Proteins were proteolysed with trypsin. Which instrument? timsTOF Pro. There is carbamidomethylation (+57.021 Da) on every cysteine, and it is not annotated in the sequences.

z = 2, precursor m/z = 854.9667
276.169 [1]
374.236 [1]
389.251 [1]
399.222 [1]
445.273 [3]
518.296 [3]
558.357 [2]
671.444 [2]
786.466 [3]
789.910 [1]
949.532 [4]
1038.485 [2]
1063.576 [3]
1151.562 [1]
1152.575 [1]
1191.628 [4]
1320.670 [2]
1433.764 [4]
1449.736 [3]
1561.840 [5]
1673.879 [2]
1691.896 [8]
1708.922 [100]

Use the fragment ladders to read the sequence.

The neutral mass of the precursor (m/z 854.9667, 2+) is 1707.919 Da.

y ions, from the C-terminus, starting at water plus a proton (19.018):
y(n) 374.236: +355.218 = a stretch of undetermined residues
y(n) 445.273: +71.037 = A
y(n) 558.357: +113.084 = L/I
y(n) 671.444: +113.087 = L/I
y(n) 786.466: +115.022 = D
y(n) 949.532: +163.066 = Y
y(n) 1063.576: +114.044 = N
y(n) 1191.628: +128.052 = Q
y(n) 1320.670: +129.042 = E
y(n) 1433.764: +113.094 = L/I
y(n) 1561.840: +128.076 = K
MH+ exceeds the last y ion by 147.09, corresponding to F

b ions, from the N-terminus, starting at a proton (1.007):
b2 276.169: +275.162 = perhaps F + K (order unknown)
b3 389.251: +113.082 = L/I
b4 518.296: +129.045 = E
b(n) 1038.485: +520.189 = a stretch of undetermined residues
b(n) 1151.562: +113.077 = L/I
b(n) 1449.736: +298.174 = a stretch of undetermined residues
From the last b ion up to MH+ less water: 241.18 = perhaps K + L/I (order unknown)

b 1449.736 plus y 374.236 differs from the neutral mass plus two protons by 114.04 = N

Result: FKLEQNYDLLAN{241.18}, incomplete where a mass is shown. L = Leu or Ile.

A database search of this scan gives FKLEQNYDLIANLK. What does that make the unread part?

The gap of 241.18 is LK, calculated 241.179.
The whole peptide comes to 1707.920 Da, against 1707.919 measured.

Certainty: 0.99
Annotation:
ion	m/z
b2	276.169
y3	374.236
b3	389.251
y4	445.273
b4	518.296
y5	558.357
y6	671.444
y7	786.466
y8	949.532
b8	1038.485
y9	1063.576
b9	1151.562
b9+i	1152.575
y10	1191.628
y11	1320.670
y12	1433.764
b12	1449.736
y13	1561.840
parent	1708.922